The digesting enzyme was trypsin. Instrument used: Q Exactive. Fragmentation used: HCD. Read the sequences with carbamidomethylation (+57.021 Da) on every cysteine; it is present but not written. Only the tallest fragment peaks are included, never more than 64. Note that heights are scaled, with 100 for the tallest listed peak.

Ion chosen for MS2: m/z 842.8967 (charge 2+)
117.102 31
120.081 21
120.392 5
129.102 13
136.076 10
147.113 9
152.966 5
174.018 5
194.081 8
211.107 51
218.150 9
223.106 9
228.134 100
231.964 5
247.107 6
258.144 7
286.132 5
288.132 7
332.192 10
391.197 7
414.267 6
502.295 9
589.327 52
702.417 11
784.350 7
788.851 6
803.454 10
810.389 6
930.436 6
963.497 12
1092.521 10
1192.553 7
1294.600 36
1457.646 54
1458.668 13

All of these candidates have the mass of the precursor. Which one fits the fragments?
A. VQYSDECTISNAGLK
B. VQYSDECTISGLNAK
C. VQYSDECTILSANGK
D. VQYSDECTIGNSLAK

Best fit: B

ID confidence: very strong, 99%
Fragment ions: 147.113 is y1, 218.150 is y2, 332.192 is y3, 502.295 is y5, 589.327 is y6, 702.417 is y7, 803.454 is y8, 963.497 is y9, 1092.521 is y10, 1294.600 is y12, 1457.646 is y13, 228.134 is b2, 391.197 is b3, 129.102 is y1-H2O, 784.350 is y14-H2O^2+, 211.107 is b2-NH3, 258.144 is int. ISG, 136.076 is Imm-Y